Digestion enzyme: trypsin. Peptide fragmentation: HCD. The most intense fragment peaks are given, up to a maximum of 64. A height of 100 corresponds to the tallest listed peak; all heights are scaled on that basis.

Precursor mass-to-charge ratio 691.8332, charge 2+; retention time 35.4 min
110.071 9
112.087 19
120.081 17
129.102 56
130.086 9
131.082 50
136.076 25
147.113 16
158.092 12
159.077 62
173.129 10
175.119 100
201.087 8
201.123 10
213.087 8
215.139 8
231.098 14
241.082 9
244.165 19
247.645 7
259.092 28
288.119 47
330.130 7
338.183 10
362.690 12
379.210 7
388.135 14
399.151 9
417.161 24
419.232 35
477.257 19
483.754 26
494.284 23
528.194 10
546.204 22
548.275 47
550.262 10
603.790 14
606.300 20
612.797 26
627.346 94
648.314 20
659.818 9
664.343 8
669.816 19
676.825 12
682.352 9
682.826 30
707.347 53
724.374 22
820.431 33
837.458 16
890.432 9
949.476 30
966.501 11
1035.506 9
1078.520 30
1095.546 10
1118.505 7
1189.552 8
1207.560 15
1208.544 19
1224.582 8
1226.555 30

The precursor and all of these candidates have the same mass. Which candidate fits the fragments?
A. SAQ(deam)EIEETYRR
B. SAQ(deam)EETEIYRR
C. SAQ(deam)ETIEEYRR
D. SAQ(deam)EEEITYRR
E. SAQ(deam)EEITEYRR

SAQ(deam)EEITEYRR, labeled E.

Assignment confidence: 0.99
Ions assigned:
mz,ion
112.087,imm. R-NH3
131.082,a2
136.076,imm. Y
158.092,y1-NH3
159.077,b2
175.119,y1
201.087,int. AQ(deam)
213.087,int. TE-H2O
215.139,int. IT
231.098,int. TE
241.082,int. Q(deam)E-H2O
259.092,int. Q(deam)E
288.119,b3
330.130,int. AQ(deam)E
362.690,y5++
388.135,int. Q(deam)EE
399.151,b4-H2O
417.161,b4
419.232,y6++
477.257,y3-NH3
483.754,y7++
494.284,y3
528.194,b5-H2O
546.204,b5
548.275,y8++
550.262,int. TEYR
603.790,y9-H2O++
606.300,y4-NH3
612.797,y9++
648.314,y10++
682.826,precursor-H2O++
707.347,y5-NH3
724.374,y5
820.431,y6-NH3
837.458,y6
949.476,y7-NH3
966.501,y7
1078.520,y8-NH3
1095.546,y8
1207.560,y9-NH3
1208.544,b10
1224.582,y9